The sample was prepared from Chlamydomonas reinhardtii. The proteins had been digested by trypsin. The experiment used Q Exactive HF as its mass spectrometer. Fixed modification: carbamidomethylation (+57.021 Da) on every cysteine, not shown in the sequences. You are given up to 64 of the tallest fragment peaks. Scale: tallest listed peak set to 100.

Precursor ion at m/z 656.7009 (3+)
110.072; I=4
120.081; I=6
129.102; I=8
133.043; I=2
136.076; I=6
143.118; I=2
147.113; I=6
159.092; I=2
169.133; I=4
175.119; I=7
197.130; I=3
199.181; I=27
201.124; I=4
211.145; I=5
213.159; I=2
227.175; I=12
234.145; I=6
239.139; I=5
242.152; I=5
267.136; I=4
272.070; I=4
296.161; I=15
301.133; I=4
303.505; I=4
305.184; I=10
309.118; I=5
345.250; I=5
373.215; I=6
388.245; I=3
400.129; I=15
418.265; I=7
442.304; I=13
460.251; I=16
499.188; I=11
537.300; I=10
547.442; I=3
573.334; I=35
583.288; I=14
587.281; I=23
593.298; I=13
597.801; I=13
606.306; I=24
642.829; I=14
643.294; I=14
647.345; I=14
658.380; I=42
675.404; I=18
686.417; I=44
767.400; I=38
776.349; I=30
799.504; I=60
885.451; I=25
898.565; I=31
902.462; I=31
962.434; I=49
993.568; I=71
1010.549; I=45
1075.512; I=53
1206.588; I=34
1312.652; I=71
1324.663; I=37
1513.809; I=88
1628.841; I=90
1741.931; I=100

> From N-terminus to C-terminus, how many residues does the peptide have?
18 amino acid residues.

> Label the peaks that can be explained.
147.113 = y1; 234.145 = y2; 305.184 = y3; 418.265 = y4; 675.404 = y7; 1513.809 = y14; 1628.841 = y15; 1741.931 = y16; 227.175 = b2; 993.568 = b9; 647.345 = b11²⁺; 129.102 = y1-H2O; 201.124 = y4-NH3²⁺; 658.380 = y7-NH3; 767.400 = b14-NH3²⁺; 199.181 = a2; 110.072 = imm H; 136.076 = imm Y

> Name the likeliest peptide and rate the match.
LLIN[Deamidated]GRPIDYHTGVIASK, 90%

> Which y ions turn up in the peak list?
y1, y2, y3, y4, y7, y14, y15 and y16.

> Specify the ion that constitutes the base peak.
m/z 1741.931 is due to y16, that is, the last 16 residues (INGRPIDYHTGVIASK), charge 1+.